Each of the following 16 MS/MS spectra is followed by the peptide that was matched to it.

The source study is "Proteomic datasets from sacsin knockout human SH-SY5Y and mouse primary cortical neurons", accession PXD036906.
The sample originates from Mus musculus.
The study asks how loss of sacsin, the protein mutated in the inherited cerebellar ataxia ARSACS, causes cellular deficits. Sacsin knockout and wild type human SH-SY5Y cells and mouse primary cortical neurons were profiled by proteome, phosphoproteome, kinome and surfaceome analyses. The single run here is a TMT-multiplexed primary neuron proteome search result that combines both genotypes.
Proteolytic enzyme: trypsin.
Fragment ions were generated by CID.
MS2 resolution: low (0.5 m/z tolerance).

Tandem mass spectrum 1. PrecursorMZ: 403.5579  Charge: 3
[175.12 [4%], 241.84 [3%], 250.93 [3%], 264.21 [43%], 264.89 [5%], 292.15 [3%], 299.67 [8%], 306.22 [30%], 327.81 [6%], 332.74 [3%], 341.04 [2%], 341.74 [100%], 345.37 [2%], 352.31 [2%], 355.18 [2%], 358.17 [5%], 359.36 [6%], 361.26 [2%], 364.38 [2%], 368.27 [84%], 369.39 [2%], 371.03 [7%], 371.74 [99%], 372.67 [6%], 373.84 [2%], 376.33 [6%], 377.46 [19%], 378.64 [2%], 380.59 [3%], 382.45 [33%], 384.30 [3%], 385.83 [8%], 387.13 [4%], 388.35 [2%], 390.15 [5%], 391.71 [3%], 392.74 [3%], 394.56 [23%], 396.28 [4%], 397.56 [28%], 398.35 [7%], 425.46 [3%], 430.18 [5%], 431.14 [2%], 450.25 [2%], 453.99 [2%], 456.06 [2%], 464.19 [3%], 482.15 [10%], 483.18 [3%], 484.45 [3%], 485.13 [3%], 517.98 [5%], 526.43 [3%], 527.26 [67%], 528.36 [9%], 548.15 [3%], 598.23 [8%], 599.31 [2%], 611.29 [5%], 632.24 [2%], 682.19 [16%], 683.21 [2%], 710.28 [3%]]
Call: [+229.1629]-DHEAPALAR (99%)
Precursor mass error: +0.5 ppm
Fragment matches:
* 175.12 = y1
* 264.21 = y5++
* 306.22 = b3++
* 341.74 = b4++
* 390.15 = b5++
* 397.56 = prec-H2O+++
* 430.18 = y4
* 431.14 = y4 13C
* 464.19 = b2-H2O
* 482.15 = b2 or b7++
* 527.26 = y5
* 528.36 = y5 13C
* 598.23 = y6
* 599.31 = y6 13C
* 611.29 = b3
* 682.19 = b4
* 683.21 = b4 13C

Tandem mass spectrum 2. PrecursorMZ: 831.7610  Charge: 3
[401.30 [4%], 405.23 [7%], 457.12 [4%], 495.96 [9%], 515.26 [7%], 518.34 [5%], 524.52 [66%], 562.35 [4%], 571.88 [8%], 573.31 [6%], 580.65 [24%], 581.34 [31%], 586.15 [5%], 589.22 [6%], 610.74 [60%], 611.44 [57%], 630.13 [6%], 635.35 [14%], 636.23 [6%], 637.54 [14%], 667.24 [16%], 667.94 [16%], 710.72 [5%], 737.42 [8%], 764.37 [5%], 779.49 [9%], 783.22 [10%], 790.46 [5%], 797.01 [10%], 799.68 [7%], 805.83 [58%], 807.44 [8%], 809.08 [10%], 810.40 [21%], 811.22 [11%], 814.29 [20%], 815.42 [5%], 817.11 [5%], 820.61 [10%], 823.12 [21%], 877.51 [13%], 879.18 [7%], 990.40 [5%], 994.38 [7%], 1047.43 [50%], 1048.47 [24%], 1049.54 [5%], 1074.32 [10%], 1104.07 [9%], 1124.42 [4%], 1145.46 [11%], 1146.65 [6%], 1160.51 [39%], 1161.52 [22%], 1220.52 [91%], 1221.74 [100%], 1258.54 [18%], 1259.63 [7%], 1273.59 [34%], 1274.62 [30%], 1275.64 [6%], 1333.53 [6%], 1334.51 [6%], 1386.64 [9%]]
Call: [+229.1629]-SQTTDDLGLLPEDDEPHLLR (99%)
Precursor mass error: +0.6 ppm
Fragment matches:
* 401.30 = y3
* 495.96 = b7++ or y13-H2O+++
* 518.34 = a3
* 562.35 = y9++
* 610.74 = y10++
* 635.35 = y5
* 636.23 = y5 13C
* 637.54 = b10++
* 667.24 = y11++
* 764.37 = y6
* 809.08 = y14++
* 990.40 = b7
* 994.38 = y8
* 1047.43 = b8
* 1048.47 = b8 13C
* 1160.51 = b9
* 1161.52 = b9 13C
* 1220.52 = y10
* 1273.59 = b10
* 1274.62 = b10 13C
* 1333.53 = y11
* 1334.51 = y11 13C

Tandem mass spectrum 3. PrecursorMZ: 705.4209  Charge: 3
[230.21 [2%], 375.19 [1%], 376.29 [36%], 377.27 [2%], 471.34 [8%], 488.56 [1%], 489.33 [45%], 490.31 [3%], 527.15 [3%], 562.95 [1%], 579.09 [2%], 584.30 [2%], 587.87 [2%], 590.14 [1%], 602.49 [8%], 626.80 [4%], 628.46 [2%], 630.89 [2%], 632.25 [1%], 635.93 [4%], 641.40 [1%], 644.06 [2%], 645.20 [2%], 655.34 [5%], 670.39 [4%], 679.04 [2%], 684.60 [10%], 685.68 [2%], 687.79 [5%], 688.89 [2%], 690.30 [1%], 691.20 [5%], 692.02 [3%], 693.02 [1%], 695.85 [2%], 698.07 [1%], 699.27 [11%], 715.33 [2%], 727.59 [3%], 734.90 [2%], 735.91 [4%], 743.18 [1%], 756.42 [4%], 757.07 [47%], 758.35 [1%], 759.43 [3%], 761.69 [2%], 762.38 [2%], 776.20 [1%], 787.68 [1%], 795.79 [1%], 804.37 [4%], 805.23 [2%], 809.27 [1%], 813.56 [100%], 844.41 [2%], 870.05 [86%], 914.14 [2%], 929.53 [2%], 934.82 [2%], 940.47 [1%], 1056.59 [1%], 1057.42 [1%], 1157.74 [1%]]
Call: [+229.1629]-IQPSGNTETLELLIK[+229.1629] (99%)
Precursor mass error: +0.4 ppm
Fragment matches:
* 376.29 = y1
* 377.27 = y1 13C
* 489.33 = y2
* 490.31 = y2 13C
* 602.49 = y3
* 626.80 = b10-H2O++
* 655.34 = b4
* 699.27 = prec-H2O+++
* 757.07 = b12++
* 804.37 = b13-H2O++
* 813.56 = b13++
* 870.05 = b14++
* 1056.59 = b8

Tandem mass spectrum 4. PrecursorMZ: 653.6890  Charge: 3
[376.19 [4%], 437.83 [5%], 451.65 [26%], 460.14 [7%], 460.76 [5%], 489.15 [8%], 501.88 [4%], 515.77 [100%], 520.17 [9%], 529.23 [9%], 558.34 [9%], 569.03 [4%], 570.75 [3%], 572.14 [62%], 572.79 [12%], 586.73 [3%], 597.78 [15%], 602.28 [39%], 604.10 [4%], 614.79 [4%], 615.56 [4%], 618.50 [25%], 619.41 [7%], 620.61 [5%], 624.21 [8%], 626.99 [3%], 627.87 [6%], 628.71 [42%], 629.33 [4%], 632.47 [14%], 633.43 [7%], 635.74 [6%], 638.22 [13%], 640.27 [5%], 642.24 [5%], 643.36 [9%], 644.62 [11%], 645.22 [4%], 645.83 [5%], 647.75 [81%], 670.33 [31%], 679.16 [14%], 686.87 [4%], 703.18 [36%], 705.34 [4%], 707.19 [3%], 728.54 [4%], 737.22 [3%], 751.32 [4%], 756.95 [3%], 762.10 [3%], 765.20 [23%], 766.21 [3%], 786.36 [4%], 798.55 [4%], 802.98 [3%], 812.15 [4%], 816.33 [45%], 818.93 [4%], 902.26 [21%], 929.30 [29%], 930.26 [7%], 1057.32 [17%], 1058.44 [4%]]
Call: [+229.1629]-MQYLHQLLTPC[+57.0215]IGR (99%)
Precursor mass error: +1.0 ppm
Fragment matches:
* 451.65 = b5++
* 489.15 = b2
* 515.77 = b6++
* 520.17 = y9-H2O++
* 529.23 = y9++
* 572.14 = b7++
* 597.78 = y10++
* 602.28 = y5
* 624.21 = a3
* 628.71 = b8++
* 647.75 = prec-H2O+++
* 670.33 = b9-H2O++
* 679.16 = b9++
* 703.18 = y6
* 765.20 = b4
* 766.21 = b4 13C
* 816.33 = y7
* 902.26 = b5
* 929.30 = y8
* 930.26 = y8 13C
* 1057.32 = y9
* 1058.44 = y9 13C

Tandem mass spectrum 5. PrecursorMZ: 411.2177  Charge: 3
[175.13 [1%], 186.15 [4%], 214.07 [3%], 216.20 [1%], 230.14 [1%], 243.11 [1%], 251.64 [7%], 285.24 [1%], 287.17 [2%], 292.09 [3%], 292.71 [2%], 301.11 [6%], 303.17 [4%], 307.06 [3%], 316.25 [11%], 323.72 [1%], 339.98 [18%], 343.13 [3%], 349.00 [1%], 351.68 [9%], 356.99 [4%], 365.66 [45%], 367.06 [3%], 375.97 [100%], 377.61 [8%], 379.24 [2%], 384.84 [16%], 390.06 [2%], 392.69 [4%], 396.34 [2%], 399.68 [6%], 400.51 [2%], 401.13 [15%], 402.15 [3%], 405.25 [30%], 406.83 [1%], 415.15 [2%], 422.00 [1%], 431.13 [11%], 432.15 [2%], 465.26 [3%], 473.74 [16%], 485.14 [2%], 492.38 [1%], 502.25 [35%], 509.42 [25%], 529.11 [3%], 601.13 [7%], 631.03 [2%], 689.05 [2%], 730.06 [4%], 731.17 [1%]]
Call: [+229.1629]-ANWEAQQR (99%)
Precursor mass error: +0.4 ppm
Fragment matches:
* 251.64 = y4++
* 301.11 = b1
* 303.17 = y2
* 316.25 = y5++
* 365.66 = b4++
* 401.13 = b5++
* 405.25 = prec-H2O+++
* 415.15 = b2
* 431.13 = y3
* 432.15 = y3 13C
* 465.26 = b6++
* 502.25 = y4
* 601.13 = b3

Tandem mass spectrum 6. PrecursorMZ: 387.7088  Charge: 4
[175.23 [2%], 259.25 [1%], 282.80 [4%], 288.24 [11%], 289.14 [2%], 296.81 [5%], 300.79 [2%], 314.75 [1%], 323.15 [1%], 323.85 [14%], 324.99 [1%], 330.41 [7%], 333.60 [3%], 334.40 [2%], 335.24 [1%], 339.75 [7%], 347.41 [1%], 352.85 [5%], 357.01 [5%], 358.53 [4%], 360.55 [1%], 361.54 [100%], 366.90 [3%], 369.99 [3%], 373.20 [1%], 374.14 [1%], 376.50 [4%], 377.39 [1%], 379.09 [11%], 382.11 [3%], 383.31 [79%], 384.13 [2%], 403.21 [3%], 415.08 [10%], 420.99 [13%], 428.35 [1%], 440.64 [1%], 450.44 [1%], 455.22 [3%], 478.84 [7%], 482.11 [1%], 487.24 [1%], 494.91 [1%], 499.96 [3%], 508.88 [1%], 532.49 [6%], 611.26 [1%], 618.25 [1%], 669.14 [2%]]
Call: [+229.1629]-GAPHTVSHEDIR (99%)
Precursor mass error: +0.4 ppm
Fragment matches:
* 288.24 = y2
* 296.81 = b4++
* 330.41 = a2
* 379.09 = y6++
* 383.31 = prec-H2O++++
* 403.21 = y3
* 415.08 = b10-H2O+++
* 420.99 = b10+++
* 455.22 = b3
* 478.84 = y8++
* 532.49 = y4

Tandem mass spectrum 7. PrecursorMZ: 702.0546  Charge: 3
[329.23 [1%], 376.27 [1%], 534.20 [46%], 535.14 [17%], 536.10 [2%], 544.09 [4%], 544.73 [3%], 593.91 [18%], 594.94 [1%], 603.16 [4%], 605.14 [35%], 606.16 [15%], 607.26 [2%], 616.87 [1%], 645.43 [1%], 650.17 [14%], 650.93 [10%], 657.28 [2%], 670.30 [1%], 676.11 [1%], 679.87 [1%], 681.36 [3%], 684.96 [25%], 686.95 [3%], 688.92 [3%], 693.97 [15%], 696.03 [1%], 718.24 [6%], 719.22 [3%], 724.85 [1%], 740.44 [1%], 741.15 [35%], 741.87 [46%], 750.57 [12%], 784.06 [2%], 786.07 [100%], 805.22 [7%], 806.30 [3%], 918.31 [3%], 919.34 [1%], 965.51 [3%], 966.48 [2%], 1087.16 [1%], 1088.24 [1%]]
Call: [+229.1629]-VQGEETDVVLSLAPYVR (90%)
Precursor mass error: +0.2 ppm
Fragment matches:
* 534.20 = y4
* 535.14 = y4 13C
* 544.09 = b8++
* 593.91 = b9++
* 605.14 = y5
* 606.16 = y5 13C
* 650.17 = b10++
* 684.96 = b11-H2O++
* 693.97 = b11++
* 718.24 = y6
* 719.22 = y6 13C
* 741.15 = b12-H2O++
* 750.57 = b12++
* 786.07 = b13++
* 805.22 = y7
* 806.30 = y7 13C
* 918.31 = y8
* 919.34 = y8 13C
* 965.51 = b16++

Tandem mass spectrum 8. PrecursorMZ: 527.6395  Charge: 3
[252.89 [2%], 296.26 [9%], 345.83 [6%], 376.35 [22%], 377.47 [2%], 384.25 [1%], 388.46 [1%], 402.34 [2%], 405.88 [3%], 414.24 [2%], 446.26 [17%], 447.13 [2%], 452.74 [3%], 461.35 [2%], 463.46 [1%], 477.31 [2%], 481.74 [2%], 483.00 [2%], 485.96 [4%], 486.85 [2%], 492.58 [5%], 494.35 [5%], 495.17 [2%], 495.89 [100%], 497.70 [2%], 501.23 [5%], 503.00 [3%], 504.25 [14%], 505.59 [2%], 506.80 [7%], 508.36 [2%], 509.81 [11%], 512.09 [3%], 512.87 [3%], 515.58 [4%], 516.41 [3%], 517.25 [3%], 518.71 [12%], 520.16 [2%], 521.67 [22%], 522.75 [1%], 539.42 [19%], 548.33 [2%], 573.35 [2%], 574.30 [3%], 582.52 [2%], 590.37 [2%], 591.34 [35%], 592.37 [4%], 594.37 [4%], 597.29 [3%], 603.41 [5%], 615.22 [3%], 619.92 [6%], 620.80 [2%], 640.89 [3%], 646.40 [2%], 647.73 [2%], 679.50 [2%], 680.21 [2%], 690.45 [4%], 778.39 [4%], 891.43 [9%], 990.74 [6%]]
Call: [+229.1629]-FTDGQLVSQK[+229.1629] (99%)
Precursor mass error: -0.6 ppm
Fragment matches:
* 296.26 = y3++
* 376.35 = y1
* 377.47 = y1 13C
* 402.34 = y5++
* 446.26 = b6++
* 495.89 = b7++
* 504.25 = y2
* 521.67 = prec-H2O+++
* 539.42 = b8++
* 573.35 = y3-H2O
* 574.30 = y3-NH3
* 591.34 = y3
* 592.37 = y3 13C
* 690.45 = y4
* 778.39 = b5
* 891.43 = b6

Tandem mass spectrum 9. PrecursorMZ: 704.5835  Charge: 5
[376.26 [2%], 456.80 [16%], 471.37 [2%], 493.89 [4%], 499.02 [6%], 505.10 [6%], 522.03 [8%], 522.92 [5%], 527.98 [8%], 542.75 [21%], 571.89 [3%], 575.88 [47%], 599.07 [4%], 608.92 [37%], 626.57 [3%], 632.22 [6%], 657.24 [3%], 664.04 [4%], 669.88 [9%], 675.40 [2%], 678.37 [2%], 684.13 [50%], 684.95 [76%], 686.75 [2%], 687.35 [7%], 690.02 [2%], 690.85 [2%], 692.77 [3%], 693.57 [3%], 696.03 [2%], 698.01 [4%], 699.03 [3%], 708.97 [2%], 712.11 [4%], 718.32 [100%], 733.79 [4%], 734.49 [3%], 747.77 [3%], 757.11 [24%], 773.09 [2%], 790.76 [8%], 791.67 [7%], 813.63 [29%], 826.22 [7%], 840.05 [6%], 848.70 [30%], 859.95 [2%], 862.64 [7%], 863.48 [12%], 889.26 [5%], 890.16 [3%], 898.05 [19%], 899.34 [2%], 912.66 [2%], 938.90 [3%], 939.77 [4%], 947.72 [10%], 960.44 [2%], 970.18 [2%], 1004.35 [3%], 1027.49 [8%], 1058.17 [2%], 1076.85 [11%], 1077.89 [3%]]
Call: [+229.1629]-DRPQEADGIDSVIVVDNVPQVGPDRLEK[+229.1629] (99%)
Precursor mass error: +0.8 ppm
Fragment matches:
* 669.88 = y16+++
* 757.11 = b12++
* 813.63 = b13++
* 848.70 = y13++
* 898.05 = y14++
* 912.66 = b15++
* 947.72 = y15++
* 970.18 = b16++
* 1076.85 = b18++

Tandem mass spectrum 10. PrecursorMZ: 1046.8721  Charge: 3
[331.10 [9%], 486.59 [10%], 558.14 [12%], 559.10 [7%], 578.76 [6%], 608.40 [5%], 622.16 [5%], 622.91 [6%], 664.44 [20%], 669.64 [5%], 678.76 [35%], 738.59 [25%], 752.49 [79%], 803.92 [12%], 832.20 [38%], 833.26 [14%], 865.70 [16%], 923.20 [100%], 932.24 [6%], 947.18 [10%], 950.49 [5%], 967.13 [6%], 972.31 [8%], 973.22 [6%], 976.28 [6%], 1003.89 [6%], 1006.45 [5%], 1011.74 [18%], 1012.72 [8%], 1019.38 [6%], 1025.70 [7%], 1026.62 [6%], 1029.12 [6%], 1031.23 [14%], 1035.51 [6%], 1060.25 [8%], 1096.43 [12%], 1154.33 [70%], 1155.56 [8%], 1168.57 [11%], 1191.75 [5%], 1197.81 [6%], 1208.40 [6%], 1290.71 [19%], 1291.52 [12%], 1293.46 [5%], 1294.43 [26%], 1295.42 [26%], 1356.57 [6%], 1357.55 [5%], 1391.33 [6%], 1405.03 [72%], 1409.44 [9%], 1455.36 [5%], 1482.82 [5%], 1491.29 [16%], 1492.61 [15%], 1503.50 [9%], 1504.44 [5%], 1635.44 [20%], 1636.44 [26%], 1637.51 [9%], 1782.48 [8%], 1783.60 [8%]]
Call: [+229.1629]-GAAEGK[+229.1629]PSSLFPEDSFIDSGEIDVGR (99%)
Precursor mass error: +0.7 ppm
Fragment matches:
* 331.10 = y3
* 486.59 = b6++
* 558.14 = b4
* 578.76 = b8++
* 622.16 = b9++
* 678.76 = b10++
* 752.49 = b11++
* 832.20 = y8
* 833.26 = y8 13C
* 865.70 = b13++
* 923.20 = b14++
* 947.18 = y9
* 972.31 = b6
* 973.22 = b6 13C
* 1035.51 = y19++
* 1060.25 = y10
* 1096.43 = b17++
* 1154.33 = b18++
* 1290.71 = b21++
* 1294.43 = y12
* 1295.42 = y12 13C
* 1356.57 = b10
* 1357.55 = b10 13C
* 1405.03 = b23++
* 1409.44 = y13
* 1482.82 = b25++
* 1635.44 = y15

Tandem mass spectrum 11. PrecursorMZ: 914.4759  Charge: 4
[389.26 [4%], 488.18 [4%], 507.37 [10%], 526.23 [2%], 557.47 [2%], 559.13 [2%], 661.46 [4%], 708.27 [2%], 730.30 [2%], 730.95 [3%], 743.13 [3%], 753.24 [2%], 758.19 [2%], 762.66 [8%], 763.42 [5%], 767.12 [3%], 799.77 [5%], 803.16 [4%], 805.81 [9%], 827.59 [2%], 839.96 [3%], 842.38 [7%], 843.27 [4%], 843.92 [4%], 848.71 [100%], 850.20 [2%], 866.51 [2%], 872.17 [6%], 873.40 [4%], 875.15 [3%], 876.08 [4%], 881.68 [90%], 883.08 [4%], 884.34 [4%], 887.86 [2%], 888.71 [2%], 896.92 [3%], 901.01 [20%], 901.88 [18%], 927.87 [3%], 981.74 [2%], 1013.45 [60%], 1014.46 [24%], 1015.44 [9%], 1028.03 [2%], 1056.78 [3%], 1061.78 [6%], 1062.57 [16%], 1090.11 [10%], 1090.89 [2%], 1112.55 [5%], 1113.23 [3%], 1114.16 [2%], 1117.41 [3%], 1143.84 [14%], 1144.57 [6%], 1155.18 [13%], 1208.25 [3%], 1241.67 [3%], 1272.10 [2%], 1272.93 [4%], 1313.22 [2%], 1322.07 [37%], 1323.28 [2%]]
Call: [+229.1629]-EQALPVGGVELHPEDPPQYQEVPLDEAVTLR (90%)
Precursor mass error: -1.0 ppm
Fragment matches:
* 389.26 = y3
* 488.18 = y4
* 507.37 = y9++
* 901.01 = b15++
* 927.87 = y16++
* 1013.45 = y9
* 1014.46 = y9 13C
* 1112.55 = y10
* 1143.84 = b19++
* 1241.67 = y11
* 1272.10 = b21++
* 1322.07 = b22++

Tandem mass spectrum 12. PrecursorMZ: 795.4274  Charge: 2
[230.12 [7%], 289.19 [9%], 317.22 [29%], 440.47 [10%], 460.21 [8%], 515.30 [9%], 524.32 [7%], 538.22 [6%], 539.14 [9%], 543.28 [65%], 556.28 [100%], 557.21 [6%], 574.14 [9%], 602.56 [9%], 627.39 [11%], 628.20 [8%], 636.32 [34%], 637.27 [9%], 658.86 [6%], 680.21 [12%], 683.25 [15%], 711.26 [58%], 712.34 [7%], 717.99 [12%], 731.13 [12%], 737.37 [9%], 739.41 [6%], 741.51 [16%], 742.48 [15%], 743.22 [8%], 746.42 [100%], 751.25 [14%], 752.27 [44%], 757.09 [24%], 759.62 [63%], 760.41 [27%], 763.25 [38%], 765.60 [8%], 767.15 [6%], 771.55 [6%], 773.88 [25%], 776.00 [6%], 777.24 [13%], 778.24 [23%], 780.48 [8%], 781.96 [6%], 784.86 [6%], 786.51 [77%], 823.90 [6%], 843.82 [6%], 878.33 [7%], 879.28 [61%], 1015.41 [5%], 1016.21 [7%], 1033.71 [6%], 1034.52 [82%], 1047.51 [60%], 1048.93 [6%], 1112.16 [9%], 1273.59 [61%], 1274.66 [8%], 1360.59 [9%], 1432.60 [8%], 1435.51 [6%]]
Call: [+229.1629]-SPEPAPPEPQGVR (90%)
Precursor mass error: -0.6 ppm
Fragment matches:
* 289.19 = a1
* 317.22 = b1
* 440.47 = y8++
* 515.30 = a3
* 524.32 = y10++
* 538.22 = y5-H2O
* 543.28 = b3
* 556.28 = y5
* 557.21 = y5 13C
* 711.26 = b5
* 712.34 = b5 13C
* 780.48 = a6
* 786.51 = prec-H2O++
* 879.28 = y8
* 1034.52 = b8
* 1047.51 = y10
* 1273.59 = y12
* 1274.66 = y12 13C

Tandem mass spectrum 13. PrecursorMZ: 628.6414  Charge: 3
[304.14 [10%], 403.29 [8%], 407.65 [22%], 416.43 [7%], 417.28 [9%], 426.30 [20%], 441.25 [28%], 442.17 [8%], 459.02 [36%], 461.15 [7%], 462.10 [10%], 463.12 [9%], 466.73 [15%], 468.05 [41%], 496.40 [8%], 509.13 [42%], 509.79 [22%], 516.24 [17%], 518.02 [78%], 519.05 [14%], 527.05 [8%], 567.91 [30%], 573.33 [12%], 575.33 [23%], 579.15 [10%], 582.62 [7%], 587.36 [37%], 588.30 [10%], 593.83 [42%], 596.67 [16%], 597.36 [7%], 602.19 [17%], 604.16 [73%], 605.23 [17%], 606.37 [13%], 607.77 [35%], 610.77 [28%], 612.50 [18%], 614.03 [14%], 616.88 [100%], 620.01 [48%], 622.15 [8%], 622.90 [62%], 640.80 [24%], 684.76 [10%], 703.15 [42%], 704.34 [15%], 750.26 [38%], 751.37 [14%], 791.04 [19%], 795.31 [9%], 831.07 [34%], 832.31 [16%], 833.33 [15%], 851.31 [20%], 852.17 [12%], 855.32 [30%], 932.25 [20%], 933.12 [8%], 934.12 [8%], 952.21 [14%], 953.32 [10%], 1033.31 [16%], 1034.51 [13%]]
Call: [+229.1629]-NGDAYTTTQVYHER (99%)
Precursor mass error: +0.6 ppm
Fragment matches:
* 304.14 = y2
* 416.43 = y6++
* 441.25 = y3
* 442.17 = y3 13C
* 466.73 = y7++
* 516.24 = b3
* 567.91 = y9++
* 587.36 = b4
* 588.30 = b4 13C
* 604.16 = y4
* 605.23 = y4 13C
* 622.90 = prec-H2O+++
* 684.76 = y11++
* 703.15 = y5
* 704.34 = y5 13C
* 750.26 = b5
* 751.37 = b5 13C
* 791.04 = b12++
* 831.07 = y6
* 851.31 = b6
* 852.17 = b6 13C
* 855.32 = b13++
* 932.25 = y7
* 933.12 = y7 13C
* 952.21 = b7
* 953.32 = b7 13C
* 1033.31 = y8
* 1034.51 = y8 13C

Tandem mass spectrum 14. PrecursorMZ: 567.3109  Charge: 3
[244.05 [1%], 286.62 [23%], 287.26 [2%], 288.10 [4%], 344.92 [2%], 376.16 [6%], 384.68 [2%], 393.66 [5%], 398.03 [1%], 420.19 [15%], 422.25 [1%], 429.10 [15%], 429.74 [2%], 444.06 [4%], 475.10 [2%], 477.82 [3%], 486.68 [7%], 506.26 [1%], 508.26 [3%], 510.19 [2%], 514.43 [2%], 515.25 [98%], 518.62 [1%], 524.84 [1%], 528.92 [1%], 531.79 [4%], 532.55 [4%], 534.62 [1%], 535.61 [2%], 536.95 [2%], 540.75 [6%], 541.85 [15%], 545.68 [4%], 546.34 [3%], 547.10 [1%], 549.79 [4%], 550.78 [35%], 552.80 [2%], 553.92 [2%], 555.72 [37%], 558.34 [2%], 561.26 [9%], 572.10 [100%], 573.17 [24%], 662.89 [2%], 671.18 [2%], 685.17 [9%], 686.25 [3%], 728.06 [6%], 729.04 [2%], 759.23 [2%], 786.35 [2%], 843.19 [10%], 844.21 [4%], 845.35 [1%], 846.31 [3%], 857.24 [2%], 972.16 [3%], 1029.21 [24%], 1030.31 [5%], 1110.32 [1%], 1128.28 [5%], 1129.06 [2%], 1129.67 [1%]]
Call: [+229.1629]-NVLETADGVPVNSR (99%)
Precursor mass error: +0.3 ppm
Fragment matches:
* 286.62 = y5++
* 376.16 = y3
* 429.10 = b6++
* 475.10 = y4
* 486.68 = b7++
* 508.26 = y10++
* 515.25 = b8++
* 555.72 = b9-H2O++
* 561.26 = prec-H2O+++
* 572.10 = y5
* 573.17 = y5 13C
* 662.89 = b11++
* 671.18 = y6
* 685.17 = b4
* 686.25 = b4 13C
* 728.06 = y7
* 729.04 = y7 13C
* 843.19 = y8
* 844.21 = y8 13C
* 972.16 = b7
* 1029.21 = b8
* 1030.31 = b8 13C
* 1128.28 = b9

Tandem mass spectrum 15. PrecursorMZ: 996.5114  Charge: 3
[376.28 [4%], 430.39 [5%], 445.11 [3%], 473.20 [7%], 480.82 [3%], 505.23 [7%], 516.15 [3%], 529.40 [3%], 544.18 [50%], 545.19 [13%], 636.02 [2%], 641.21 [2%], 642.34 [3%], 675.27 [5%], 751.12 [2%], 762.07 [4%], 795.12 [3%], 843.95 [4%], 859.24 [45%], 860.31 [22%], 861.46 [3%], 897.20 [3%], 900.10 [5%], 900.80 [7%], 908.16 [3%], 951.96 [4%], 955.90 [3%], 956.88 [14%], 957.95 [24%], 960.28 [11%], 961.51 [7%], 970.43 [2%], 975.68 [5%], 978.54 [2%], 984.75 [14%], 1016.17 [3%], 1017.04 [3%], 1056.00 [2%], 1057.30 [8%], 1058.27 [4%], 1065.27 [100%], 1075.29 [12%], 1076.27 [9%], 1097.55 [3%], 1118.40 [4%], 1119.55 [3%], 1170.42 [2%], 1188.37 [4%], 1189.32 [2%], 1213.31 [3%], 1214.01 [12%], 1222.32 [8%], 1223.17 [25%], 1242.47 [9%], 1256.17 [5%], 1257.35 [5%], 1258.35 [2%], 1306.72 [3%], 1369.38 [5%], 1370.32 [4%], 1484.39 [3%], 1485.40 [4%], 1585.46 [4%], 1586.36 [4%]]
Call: [+229.1629]-GWAPPGPS[+79.9663]PSSGALDLLDTPSGLEK[+229.1629] (90%)
Precursor mass error: +1.0 ppm
Fragment matches:
* 376.28 = y1
* 445.11 = a2
* 473.20 = b2
* 505.23 = y2
* 516.15 = a3
* 544.18 = b3
* 545.19 = b3 13C
* 641.21 = b4
* 675.27 = y4
* 843.95 = b15++
* 859.24 = y6
* 860.31 = y6 13C
* 956.88 = b17++
* 960.28 = y7
* 1057.30 = y8-H2O
* 1065.27 = b19++
* 1075.29 = y8
* 1076.27 = y8 13C
* 1170.42 = y9-H2O
* 1188.37 = y9
* 1189.32 = y9 13C
* 1214.01 = y22-NH3++ or y22-H2O++
* 1222.32 = y22++
* 1242.47 = b23++

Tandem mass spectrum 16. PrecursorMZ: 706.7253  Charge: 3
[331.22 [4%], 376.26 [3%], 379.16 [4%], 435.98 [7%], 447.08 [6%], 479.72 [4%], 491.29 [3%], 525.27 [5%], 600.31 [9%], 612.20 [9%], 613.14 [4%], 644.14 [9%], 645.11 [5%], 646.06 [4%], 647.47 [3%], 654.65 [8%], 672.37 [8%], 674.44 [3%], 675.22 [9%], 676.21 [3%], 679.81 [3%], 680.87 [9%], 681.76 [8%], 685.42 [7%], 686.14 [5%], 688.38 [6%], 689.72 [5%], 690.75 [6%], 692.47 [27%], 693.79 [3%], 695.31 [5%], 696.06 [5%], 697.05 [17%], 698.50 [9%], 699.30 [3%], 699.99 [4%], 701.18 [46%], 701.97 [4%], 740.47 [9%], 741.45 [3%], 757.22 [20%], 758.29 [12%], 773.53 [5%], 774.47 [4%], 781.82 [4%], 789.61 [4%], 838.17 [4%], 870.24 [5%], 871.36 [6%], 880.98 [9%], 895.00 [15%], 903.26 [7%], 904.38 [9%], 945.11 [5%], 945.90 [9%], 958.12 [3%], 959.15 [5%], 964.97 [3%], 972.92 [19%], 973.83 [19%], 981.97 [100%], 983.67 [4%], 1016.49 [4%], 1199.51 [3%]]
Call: [+229.1629]-TNQAILSQLYQSPNRR (90%)
Precursor mass error: -0.2 ppm
Fragment matches:
* 600.31 = b9++
* 612.20 = y5-NH3
* 613.14 = y5-NH3 13C
* 644.14 = b4
* 672.37 = b10-H2O++ or y11-H2O++
* 757.22 = y6 or b5
* 773.53 = y13++
* 870.24 = b6
* 903.26 = y7-NH3
* 972.92 = b15++